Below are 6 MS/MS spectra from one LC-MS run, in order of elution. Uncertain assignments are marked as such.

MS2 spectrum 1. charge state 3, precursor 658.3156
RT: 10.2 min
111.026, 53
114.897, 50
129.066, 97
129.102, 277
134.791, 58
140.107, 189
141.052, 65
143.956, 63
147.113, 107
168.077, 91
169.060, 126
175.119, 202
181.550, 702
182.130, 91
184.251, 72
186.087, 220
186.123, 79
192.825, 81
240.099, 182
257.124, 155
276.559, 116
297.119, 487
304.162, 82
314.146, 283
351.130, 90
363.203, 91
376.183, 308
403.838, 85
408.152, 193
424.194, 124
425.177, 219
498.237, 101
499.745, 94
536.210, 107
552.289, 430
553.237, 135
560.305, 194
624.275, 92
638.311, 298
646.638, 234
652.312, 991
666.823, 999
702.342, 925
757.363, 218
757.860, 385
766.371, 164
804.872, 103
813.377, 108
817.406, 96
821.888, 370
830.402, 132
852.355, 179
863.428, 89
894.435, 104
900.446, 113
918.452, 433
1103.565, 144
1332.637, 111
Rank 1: QGQQQAGGDGKTEQK[Propionyl]GGDK (prob. 90%)
Monoisotopic mass: 1971.9246 Da | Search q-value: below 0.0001 | Protein match: Isoform 2 of Heterogeneous nuclear ribonucleoprotein U (HNRNPU, Q00839-2)
Marked peaks:
111.026, 53 unknown
114.897, 50 unknown
129.066, 97 int. AG
129.102, 277 y(1)-H2O
134.791, 58 unknown
140.107, 189 unknown
141.052, 65 unknown
143.956, 63 unknown
147.113, 107 y(1)
168.077, 91 b(2)-H2O
169.060, 126 b(2)-NH3
175.119, 202 unknown
181.550, 702 unknown
182.130, 91 unknown
184.251, 72 unknown
186.087, 220 b(2)
186.123, 79 int. GK
192.825, 81 unknown
240.099, 182 unknown
257.124, 155 int. QQ
276.559, 116 unknown
297.119, 487 b(3)-NH3
304.162, 82 unknown
314.146, 283 b(3)
351.130, 90 unknown
363.203, 91 unknown
376.183, 308 y(4)
403.838, 85 unknown
408.152, 193 unknown
424.194, 124 b(4)-H2O
425.177, 219 b(4)-NH3
498.237, 101 unknown
499.745, 94 unknown
536.210, 107 unknown
552.289, 430 y(10)++
553.237, 135 b(5)-NH3
560.305, 194 y(5)
624.275, 92 b(6)-NH3
638.311, 298 y(12)++
646.638, 234 unknown
652.312, 991 precursor-H2O+++
666.823, 999 y(13)++
702.342, 925 y(14)++
757.363, 218 y(15)-H2O++
757.860, 385 y(15)-NH3++
766.371, 164 y(15)++
804.872, 103 unknown
813.377, 108 unknown
817.406, 96 y(7)
821.888, 370 y(16)-NH3++
830.402, 132 y(16)++
852.355, 179 b(9)-H2O
863.428, 89 unknown
894.435, 104 y(17)++
900.446, 113 y(8)-H2O
918.452, 433 y(8)
1103.565, 144 y(10)
1332.637, 111 y(13)

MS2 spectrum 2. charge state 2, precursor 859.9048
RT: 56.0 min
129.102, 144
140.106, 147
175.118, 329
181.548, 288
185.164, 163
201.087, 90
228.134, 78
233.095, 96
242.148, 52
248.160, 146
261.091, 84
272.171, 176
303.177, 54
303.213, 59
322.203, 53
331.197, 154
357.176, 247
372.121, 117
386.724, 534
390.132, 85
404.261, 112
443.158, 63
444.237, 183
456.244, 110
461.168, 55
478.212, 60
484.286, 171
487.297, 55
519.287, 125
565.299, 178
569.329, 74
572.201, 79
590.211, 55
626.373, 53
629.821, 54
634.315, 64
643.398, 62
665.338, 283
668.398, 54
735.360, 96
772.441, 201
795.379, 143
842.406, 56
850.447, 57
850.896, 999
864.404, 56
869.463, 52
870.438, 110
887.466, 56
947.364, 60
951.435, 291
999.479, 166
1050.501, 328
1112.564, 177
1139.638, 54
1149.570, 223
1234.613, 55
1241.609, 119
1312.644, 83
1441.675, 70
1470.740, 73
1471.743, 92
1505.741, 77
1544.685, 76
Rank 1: EMEAELEDERK[Propionyl]QR (prob. 90%)
Monoisotopic mass: 1717.7941 Da | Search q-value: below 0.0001 | Protein match: Myosin-9 (MYH9, P35579)
Marked peaks:
129.102, 144 unknown
140.106, 147 unknown
175.118, 329 y(1)
181.548, 288 unknown
185.164, 163 unknown
201.087, 90 int. EA
228.134, 78 unknown
233.095, 96 a(2)
242.148, 52 unknown
248.160, 146 unknown
261.091, 84 b(2)
272.171, 176 unknown
303.177, 54 y(2)
303.213, 59 unknown
322.203, 53 unknown
331.197, 154 unknown
357.176, 247 unknown
372.121, 117 b(3)-H2O
386.724, 534 unknown
390.132, 85 b(3)
404.261, 112 unknown
443.158, 63 b(4)-H2O
444.237, 183 y(6)++
456.244, 110 unknown
461.168, 55 b(4)
478.212, 60 unknown
484.286, 171 unknown
487.297, 55 y(3)
519.287, 125 unknown
565.299, 178 y(8)++
569.329, 74 unknown
572.201, 79 b(5)-H2O
590.211, 55 b(5)
626.373, 53 y(4)-NH3
629.821, 54 y(9)++
634.315, 64 unknown
643.398, 62 y(4)
665.338, 283 y(10)++
668.398, 54 unknown
735.360, 96 unknown
772.441, 201 y(5)
795.379, 143 y(12)++
842.406, 56 unknown
850.447, 57 unknown
850.896, 999 precursor-H2O++
864.404, 56 unknown
869.463, 52 y(6)-H2O
870.438, 110 y(6)-NH3
887.466, 56 y(6)
947.364, 60 b(8)
951.435, 291 unknown
999.479, 166 y(7)-NH3
1050.501, 328 unknown
1112.564, 177 y(8)-NH3
1139.638, 54 unknown
1149.570, 223 unknown
1234.613, 55 unknown
1241.609, 119 y(9)-NH3
1312.644, 83 y(10)-NH3
1441.675, 70 y(11)-NH3
1470.740, 73 unknown
1471.743, 92 unknown
1505.741, 77 unknown
1544.685, 76 b(12)

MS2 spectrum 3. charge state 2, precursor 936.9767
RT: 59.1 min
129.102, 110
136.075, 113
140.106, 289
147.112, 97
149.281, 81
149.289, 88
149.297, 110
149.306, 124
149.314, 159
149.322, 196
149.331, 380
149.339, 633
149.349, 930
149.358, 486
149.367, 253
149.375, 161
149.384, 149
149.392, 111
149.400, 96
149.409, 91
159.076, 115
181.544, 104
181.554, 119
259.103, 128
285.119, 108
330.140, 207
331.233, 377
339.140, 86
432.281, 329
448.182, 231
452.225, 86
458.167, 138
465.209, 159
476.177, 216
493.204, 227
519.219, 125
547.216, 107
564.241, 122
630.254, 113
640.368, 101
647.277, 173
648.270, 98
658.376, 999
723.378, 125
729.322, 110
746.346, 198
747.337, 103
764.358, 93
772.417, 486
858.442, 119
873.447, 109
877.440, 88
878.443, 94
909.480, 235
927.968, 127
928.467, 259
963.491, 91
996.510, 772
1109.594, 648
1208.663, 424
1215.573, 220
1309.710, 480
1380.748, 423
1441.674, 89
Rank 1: ASGNYATVISHNPETK[Propionyl]K (prob. 90%)
Monoisotopic mass: 1871.9377 Da | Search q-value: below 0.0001 | Protein match: Large ribosomal subunit protein uL2 (RPL8, P62917)
Marked peaks:
129.102, 110 y(1)-H2O
136.075, 113 imm Y
140.106, 289 unknown
147.112, 97 y(1)
149.281, 81 unknown
149.289, 88 unknown
149.297, 110 unknown
149.306, 124 unknown
149.314, 159 unknown
149.322, 196 unknown
149.331, 380 unknown
149.339, 633 unknown
149.349, 930 unknown
149.358, 486 unknown
149.367, 253 unknown
149.375, 161 unknown
149.384, 149 unknown
149.392, 111 unknown
149.400, 96 unknown
149.409, 91 unknown
159.076, 115 b(2)
181.544, 104 unknown
181.554, 119 unknown
259.103, 128 int. SGN
285.119, 108 unknown
330.140, 207 b(4)
331.233, 377 y(2)
339.140, 86 int. SHN
432.281, 329 y(3)
448.182, 231 unknown
452.225, 86 int. ISHN
458.167, 138 unknown
465.209, 159 a(5)
476.177, 216 b(5)-NH3
493.204, 227 b(5)
519.219, 125 unknown
547.216, 107 b(6)-NH3
564.241, 122 b(6)
630.254, 113 unknown
640.368, 101 y(5)-H2O
647.277, 173 b(7)-H2O
648.270, 98 unknown
658.376, 999 y(5)
723.378, 125 unknown
729.322, 110 unknown
746.346, 198 b(8)-H2O
747.337, 103 b(8)-NH3
764.358, 93 b(8)
772.417, 486 y(6)
858.442, 119 unknown
873.447, 109 unknown
877.440, 88 b(9)
878.443, 94 b(9) M+1
909.480, 235 y(7)
927.968, 127 precursor-H2O++
928.467, 259 precursor-NH3++
963.491, 91 unknown
996.510, 772 y(8)
1109.594, 648 y(9)
1208.663, 424 y(10)
1215.573, 220 b(12)
1309.710, 480 y(11)
1380.748, 423 y(12)
1441.674, 89 b(14)

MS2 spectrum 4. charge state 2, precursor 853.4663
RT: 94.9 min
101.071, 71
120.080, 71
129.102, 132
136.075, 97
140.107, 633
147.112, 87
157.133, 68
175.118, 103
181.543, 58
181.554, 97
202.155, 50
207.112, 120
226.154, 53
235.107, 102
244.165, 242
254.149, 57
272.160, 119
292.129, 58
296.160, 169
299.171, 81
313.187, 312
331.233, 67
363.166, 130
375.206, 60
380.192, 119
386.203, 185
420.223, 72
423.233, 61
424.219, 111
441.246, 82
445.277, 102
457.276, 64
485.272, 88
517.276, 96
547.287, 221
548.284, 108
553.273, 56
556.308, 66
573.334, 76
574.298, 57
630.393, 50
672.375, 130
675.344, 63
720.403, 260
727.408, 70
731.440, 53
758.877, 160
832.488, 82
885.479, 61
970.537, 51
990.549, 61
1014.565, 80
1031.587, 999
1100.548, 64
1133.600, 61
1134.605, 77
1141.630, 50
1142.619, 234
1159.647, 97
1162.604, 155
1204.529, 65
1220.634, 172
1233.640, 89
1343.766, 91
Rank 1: AYQK[Propionyl]QPTIFQNK[Propionyl]K (prob. 90%)
Monoisotopic mass: 1704.9199 Da | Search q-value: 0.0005 | Protein match: Small ribosomal subunit protein uS17 (RPS11, P62280)
Marked peaks:
101.071, 71 imm Q
120.080, 71 imm F
129.102, 132 y(1)-H2O
136.075, 97 imm Y
140.107, 633 unknown
147.112, 87 y(1)
157.133, 68 unknown
175.118, 103 unknown
181.543, 58 unknown
181.554, 97 unknown
202.155, 50 unknown
207.112, 120 a(2)
226.154, 53 unknown
235.107, 102 b(2)
244.165, 242 unknown
254.149, 57 unknown
272.160, 119 unknown
292.129, 58 int. YQ
296.160, 169 unknown
299.171, 81 int. NK[Propionyl]
313.187, 312 int. QK[Propionyl]
331.233, 67 y(2)
363.166, 130 b(3)
375.206, 60 unknown
380.192, 119 unknown
386.203, 185 unknown
420.223, 72 unknown
423.233, 61 unknown
424.219, 111 unknown
441.246, 82 int. QK[Propionyl]Q
445.277, 102 y(3)
457.276, 64 unknown
485.272, 88 unknown
517.276, 96 unknown
547.287, 221 b(4)
548.284, 108 unknown
553.273, 56 unknown
556.308, 66 y(4)-NH3
573.334, 76 y(4)
574.298, 57 int. FQNK[Propionyl]
630.393, 50 unknown
672.375, 130 unknown
675.344, 63 b(5)
720.403, 260 y(5)
727.408, 70 y(11)-H2O++
731.440, 53 unknown
758.877, 160 unknown
832.488, 82 unknown
885.479, 61 unknown
970.537, 51 unknown
990.549, 61 unknown
1014.565, 80 y(8)-NH3
1031.587, 999 y(8)
1100.548, 64 unknown
1133.600, 61 b(9)
1134.605, 77 b(9) M+1
1141.630, 50 y(9)-H2O
1142.619, 234 y(9)-NH3
1159.647, 97 y(9)
1162.604, 155 unknown
1204.529, 65 unknown
1220.634, 172 unknown
1233.640, 89 unknown
1343.766, 91 y(10)

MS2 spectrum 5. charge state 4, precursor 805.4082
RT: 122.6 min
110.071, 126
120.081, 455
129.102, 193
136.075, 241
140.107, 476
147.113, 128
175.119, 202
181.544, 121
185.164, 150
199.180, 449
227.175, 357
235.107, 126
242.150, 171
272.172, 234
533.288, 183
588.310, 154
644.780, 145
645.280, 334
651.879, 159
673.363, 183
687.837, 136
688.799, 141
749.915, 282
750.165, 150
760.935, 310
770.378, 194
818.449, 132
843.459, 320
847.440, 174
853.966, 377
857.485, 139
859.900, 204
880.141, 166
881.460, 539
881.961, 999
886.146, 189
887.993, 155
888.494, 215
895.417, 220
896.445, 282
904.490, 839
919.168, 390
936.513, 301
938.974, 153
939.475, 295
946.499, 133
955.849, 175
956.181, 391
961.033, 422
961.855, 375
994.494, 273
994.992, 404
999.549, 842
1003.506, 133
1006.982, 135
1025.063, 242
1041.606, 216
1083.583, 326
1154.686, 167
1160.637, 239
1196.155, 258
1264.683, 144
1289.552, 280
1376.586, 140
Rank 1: ILAHLTGTEFMQDPDEEHLK[Propionyl]K[Propionyl]SSQVPR (prob. 40%)
Marked peaks:
110.071, 126 imm H
120.081, 455 imm F
129.102, 193 unknown
136.075, 241 unknown
140.107, 476 unknown
147.113, 128 unknown
175.119, 202 y(1)
181.544, 121 unknown
185.164, 150 unknown
199.180, 449 a(2)
227.175, 357 b(2)
235.107, 126 unknown
242.150, 171 unknown
272.172, 234 y(2)
533.288, 183 b(10)-H2O++
588.310, 154 unknown
644.780, 145 unknown
645.280, 334 unknown
651.879, 159 unknown
673.363, 183 y(6)
687.837, 136 unknown
688.799, 141 unknown
749.915, 282 unknown
750.165, 150 unknown
760.935, 310 unknown
770.378, 194 unknown
818.449, 132 unknown
843.459, 320 unknown
847.440, 174 unknown
853.966, 377 unknown
857.485, 139 y(7)
859.900, 204 unknown
880.141, 166 unknown
881.460, 539 y(14)++
881.961, 999 y(14)++ M+1
886.146, 189 unknown
887.993, 155 unknown
888.494, 215 unknown
895.417, 220 unknown
896.445, 282 unknown
904.490, 839 unknown
919.168, 390 unknown
936.513, 301 b(9)
938.974, 153 y(15)++
939.475, 295 y(15)++ M+1
946.499, 133 unknown
955.849, 175 unknown
956.181, 391 unknown
961.033, 422 unknown
961.855, 375 unknown
994.494, 273 y(16)-NH3++
994.992, 404 y(16)-NH3++ M+1
999.549, 842 unknown
1003.506, 133 unknown
1006.982, 135 unknown
1025.063, 242 unknown
1041.606, 216 y(8)
1083.583, 326 b(10)
1154.686, 167 y(9)
1160.637, 239 unknown
1196.155, 258 unknown
1264.683, 144 unknown
1289.552, 280 unknown
1376.586, 140 unknown

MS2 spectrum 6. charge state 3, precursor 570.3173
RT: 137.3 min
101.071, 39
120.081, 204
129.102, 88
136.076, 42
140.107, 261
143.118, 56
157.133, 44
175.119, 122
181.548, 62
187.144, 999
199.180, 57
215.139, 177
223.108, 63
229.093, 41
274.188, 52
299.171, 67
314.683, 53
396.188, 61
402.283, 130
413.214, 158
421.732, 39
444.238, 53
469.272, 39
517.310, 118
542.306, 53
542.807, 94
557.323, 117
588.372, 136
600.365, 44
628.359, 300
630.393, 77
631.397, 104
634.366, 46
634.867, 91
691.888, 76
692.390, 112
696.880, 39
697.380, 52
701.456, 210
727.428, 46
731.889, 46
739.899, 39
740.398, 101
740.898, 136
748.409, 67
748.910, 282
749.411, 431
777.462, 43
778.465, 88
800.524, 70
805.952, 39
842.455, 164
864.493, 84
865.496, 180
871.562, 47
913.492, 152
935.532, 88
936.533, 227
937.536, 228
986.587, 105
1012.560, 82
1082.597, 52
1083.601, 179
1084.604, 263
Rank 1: VLNNK[Carboxymethyl]FASFIDKVR (prob. 70%)
Marked peaks:
101.071, 39 unknown
120.081, 204 imm F
129.102, 88 unknown
136.076, 42 unknown
140.107, 261 unknown
143.118, 56 unknown
157.133, 44 unknown
175.119, 122 y(1)
181.548, 62 unknown
187.144, 999 unknown
199.180, 57 unknown
215.139, 177 unknown
223.108, 63 unknown
229.093, 41 unknown
274.188, 52 y(2)
299.171, 67 unknown
314.683, 53 unknown
396.188, 61 unknown
402.283, 130 y(3)
413.214, 158 unknown
421.732, 39 unknown
444.238, 53 unknown
469.272, 39 unknown
517.310, 118 y(4)
542.306, 53 unknown
542.807, 94 unknown
557.323, 117 unknown
588.372, 136 unknown
600.365, 44 unknown
628.359, 300 unknown
630.393, 77 y(5)
631.397, 104 unknown
634.366, 46 unknown
634.867, 91 unknown
691.888, 76 unknown
692.390, 112 unknown
696.880, 39 unknown
697.380, 52 unknown
701.456, 210 unknown
727.428, 46 unknown
731.889, 46 unknown
739.899, 39 y(12)-H2O++
740.398, 101 unknown
740.898, 136 unknown
748.409, 67 unknown
748.910, 282 unknown
749.411, 431 unknown
777.462, 43 y(6)
778.465, 88 unknown
800.524, 70 unknown
805.952, 39 unknown
842.455, 164 unknown
864.493, 84 y(7)
865.496, 180 unknown
871.562, 47 unknown
913.492, 152 unknown
935.532, 88 y(8)
936.533, 227 unknown
937.536, 228 unknown
986.587, 105 unknown
1012.560, 82 unknown
1082.597, 52 y(9)
1083.601, 179 unknown
1084.604, 263 unknown

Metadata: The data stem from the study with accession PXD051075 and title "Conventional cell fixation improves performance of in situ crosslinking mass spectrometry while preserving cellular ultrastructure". Organisms in this study: Escherichia coli and Homo sapiens. Live, formaldehyde-fixed or fixed+permeabilized A549 cells labeled with 1 mM NHS ester for 30 min, Tris-quenched, formaldehyde reversed by boiling, SP3 cleanup, trypsin digest, C18 ZipTip; nanoLC C18 50 cm, Orbitrap Eclipse DDA stepped HCD. Conditions of this sample: strain: A549; material: cells; treatment: 4% formaldehyde fixation; dose: 1 mM labeling reagent; time: 30 min labeling; medium: Ham's F-12K with 10% FBS. Proteins were proteolysed with trypsin. MS2 spectra: HCD, acquired on Orbitrap Eclipse.